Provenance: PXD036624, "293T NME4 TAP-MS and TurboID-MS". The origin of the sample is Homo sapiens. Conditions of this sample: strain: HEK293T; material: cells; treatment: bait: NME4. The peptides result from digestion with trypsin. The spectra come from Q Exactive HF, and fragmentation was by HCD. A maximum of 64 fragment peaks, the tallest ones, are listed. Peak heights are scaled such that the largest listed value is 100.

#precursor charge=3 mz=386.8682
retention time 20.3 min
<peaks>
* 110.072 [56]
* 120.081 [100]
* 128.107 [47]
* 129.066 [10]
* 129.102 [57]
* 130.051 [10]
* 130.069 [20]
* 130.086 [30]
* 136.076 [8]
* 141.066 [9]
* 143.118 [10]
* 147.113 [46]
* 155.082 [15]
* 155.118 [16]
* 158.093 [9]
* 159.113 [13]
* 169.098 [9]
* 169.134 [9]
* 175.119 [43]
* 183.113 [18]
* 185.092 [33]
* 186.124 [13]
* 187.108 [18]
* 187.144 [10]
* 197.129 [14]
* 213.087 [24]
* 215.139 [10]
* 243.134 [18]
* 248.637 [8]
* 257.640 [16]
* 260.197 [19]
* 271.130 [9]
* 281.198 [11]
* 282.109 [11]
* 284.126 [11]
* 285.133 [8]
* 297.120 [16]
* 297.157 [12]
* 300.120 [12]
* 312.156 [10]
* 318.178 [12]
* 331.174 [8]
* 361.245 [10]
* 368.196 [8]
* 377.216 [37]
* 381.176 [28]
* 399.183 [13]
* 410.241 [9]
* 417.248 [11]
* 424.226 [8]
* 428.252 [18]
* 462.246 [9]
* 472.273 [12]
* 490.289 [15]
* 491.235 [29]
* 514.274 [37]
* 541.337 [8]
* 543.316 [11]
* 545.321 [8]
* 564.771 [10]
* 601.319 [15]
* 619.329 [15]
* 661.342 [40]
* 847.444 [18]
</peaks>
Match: [Delta:H(2)C(2)]-VGESVFHTTR - fairly confident
Theoretical neutral mass: 1157.5829 Da; Intensity explained: 37%; Protein match: NADH dehydrogenase [ubiquinone] 1 alpha subcomplex subunit 13 (NDUFA13, Q9P0J0); Position in protein: 106-115; Species: Homo sapiens; Precursor neutral mass: 1157.583 Da; Order not shown by the fragments: V1-G2, S4-V5
Peak annotations: [(110.072, "imm H"), (120.081, "imm F"), (155.118, "a2"), (158.093, "y1-NH3"), (175.119, "y1"), (183.113, "b2"), (248.637, "y4-H2O(2+)"), (257.640, "y4(2+)"), (312.156, "b3"), (331.174, "y5(2+)"), (377.216, "y3"), (381.176, "b4-H2O"), (424.226, "y7(2+)"), (514.274, "y4"), (661.342, "y5"), (847.444, "y7")]